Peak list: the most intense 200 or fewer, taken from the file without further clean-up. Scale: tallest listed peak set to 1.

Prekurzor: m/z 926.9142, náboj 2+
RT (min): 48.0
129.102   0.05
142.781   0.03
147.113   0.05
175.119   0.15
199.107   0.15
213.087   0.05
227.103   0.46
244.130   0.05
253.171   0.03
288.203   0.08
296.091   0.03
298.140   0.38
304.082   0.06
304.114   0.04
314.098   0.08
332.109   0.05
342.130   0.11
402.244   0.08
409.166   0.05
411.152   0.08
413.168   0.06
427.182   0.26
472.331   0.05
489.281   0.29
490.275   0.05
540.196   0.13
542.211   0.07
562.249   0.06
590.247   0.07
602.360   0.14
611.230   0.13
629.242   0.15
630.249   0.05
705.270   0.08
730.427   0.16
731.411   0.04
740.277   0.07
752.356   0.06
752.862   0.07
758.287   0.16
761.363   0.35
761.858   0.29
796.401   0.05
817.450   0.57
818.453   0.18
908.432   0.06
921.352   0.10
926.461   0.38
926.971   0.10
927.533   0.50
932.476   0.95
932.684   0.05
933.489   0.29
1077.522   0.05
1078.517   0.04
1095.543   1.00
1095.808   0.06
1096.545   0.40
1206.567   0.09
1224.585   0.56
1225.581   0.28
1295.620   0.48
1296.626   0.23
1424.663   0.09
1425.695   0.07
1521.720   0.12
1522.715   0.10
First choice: ESDPEAEYN(+0.98)SQLSNLR
P(correct): 99%
Modifications: deamidation on N9; Chemical formula: C76H117N21O33; Calculated monoisotopic mass: 1851.8123 Da; Cleavages seen: 13 of 15; From protein: chorismate mutase (SAMN05192540_0382, A0A1H4JHV5); Observed mass: 1851.814 Da
Explained peaks: 1095.543: y9+; 932.476: y8+; 817.450: y7+; 1224.585: y10+; 1295.620: y11+; 227.103: int(PE); 1096.545: y9+ M+1; 298.140: int(PEA); 761.363: y13++; 489.281: y4+; 761.858: y13++ M+1; 1225.581: y10+ M+1; 427.182: int(PEAE); 1296.626: y11+ M+1; 818.453: y7+ M+1; 730.427: y6+; 758.287: b7+; 629.242: b6+; 199.107: int(PE-CO); 175.119: y1+; 602.360: y5+; 611.230: b6-H2O+; 540.196: b5-H2O+; 1521.720: y13+; 342.130: int(DPE); 921.352: b8+; 1522.715: y13+ M+1; 1206.567: y10-H2O+; 1424.663: y12+; 314.098: b3-H2O+; 411.152: b4-H2O+; 288.203: y2+; 402.244: y3+; 705.270: int(PEAEYN(+0.98)); 590.247: int(PEAEY); 752.862: y13-NH3++; 740.277: b7-H2O+; 752.356: y13-H2O++; 413.168: int(DPEA); 213.087: int(DP); 630.249: b6+ M+1; 1077.522: y9-H2O+; 332.109: b3+; 1078.517: y9-H2O+ M+1; 304.114: a3+

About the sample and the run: This sample is of Maribacter sp. MAR_2009_72 origin. The sample: strain: MAR_2009_72 (DSM 29384); material: cells; medium: HaHa_100V with 0.3 g/L casamino acids; treatment: galactose; dose: 2 g/L; time: harvest at OD600 0.25. Proteins were subjected to digestion with trypsin. Acquisition: HCD on Q Exactive HF.